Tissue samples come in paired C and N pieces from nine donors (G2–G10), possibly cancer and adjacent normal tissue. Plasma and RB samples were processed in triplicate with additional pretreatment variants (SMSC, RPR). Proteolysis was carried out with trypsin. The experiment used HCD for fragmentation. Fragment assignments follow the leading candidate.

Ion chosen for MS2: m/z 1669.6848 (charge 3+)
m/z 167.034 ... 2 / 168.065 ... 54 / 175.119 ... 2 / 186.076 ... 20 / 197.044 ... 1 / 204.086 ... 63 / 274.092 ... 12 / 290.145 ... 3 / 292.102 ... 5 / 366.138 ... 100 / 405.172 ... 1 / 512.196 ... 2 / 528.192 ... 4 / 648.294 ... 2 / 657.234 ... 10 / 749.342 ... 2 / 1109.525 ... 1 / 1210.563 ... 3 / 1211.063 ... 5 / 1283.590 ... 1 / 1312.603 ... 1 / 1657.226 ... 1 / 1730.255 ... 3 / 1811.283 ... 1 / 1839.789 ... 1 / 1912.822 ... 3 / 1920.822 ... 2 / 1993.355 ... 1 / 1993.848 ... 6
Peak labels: 175.119 y1; 290.145 y2; 405.172 y3; 648.294 y6; 749.342 y7; 168.065 ox HexNAc-2H2O; 186.076 ox HexNAc-H2O; 204.086 ox HexNAc; 274.092 ox NeuAc-H2O; 292.102 ox NeuAc; 366.138 ox HexHexNAc; 512.196 ox HexHexNAcFuc; 528.192 ox Hex2HexNAc; 657.234 ox HexHexNAcNeuAc; 1210.563 Y1++; 1283.590 Y1+Fuc++; 1211.063 Y1++ 13C
Ranked matches:
  SLGSGGSVSQLFSN(HexNAc6Hex7Fuc1NeuAc1)FTGSVDDR	fairly high
Modified residues: an N-glycan of composition HexNAc6Hex7Fuc1NeuAc1 on N14 | Molecular formula: C200H320N34O113 | Monoisotopic mass: 5006.0339 Da | Precursor error: -0.3 ppm | Explained intensity: 92% | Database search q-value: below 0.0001 | Residues the ladder does not order: S1-F15, G17-V19